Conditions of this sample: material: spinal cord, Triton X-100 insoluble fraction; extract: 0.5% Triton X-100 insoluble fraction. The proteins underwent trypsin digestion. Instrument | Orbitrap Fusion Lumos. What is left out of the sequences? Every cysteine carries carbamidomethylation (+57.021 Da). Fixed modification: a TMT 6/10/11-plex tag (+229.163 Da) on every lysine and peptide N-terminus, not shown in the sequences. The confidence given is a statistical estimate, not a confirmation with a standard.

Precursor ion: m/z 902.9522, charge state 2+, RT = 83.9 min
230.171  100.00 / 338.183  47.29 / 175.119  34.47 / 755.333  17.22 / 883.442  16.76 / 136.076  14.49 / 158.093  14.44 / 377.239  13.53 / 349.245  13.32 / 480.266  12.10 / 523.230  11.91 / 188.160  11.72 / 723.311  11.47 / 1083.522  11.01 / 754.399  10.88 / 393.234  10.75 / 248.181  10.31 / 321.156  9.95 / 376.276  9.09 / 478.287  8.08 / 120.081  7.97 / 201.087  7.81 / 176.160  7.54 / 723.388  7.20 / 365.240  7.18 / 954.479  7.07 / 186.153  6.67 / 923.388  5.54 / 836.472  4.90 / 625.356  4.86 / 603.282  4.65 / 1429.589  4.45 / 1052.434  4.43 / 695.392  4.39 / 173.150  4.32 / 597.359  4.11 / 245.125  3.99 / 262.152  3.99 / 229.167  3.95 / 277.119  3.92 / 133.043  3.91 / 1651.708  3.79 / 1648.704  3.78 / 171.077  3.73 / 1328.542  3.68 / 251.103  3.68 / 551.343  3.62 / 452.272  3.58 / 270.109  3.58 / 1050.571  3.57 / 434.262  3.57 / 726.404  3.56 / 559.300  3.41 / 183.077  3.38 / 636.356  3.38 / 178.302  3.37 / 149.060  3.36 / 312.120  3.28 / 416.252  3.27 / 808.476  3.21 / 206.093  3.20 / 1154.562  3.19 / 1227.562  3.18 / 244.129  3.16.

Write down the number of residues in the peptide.
14 residues long.

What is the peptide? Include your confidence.
YSVGSLVDSQSDYR (secure)

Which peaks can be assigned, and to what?
136.08,imm(Y)
158.09,y1-NH3+
175.12,y1+
230.17,whole tag
244.13,SVG internal
321.16,y2-NH3+
338.18,y2+
365.24,a1+
393.23,b1+
452.27,a2+
480.27,b2+
551.34,a3+
636.36,b4+
695.39,a5+
723.39,b5+
755.33,y6+
808.48,a6+
836.47,b6+
1050.57,b8+
Probable second peptide in the scan: FTFEEAEAECTSR [z=2] - y2+ 262.15, b2+ 478.29, y4+ 523.23, b3+ 625.36, y6+ 723.31, b4+ 754.40, b5+ 883.44, y8+ 923.39, b6+ 954.48, y9+ 1052.43, b7+ 1083.52, b8+ 1154.56, y11+ 1328.54, y12+ 1429.59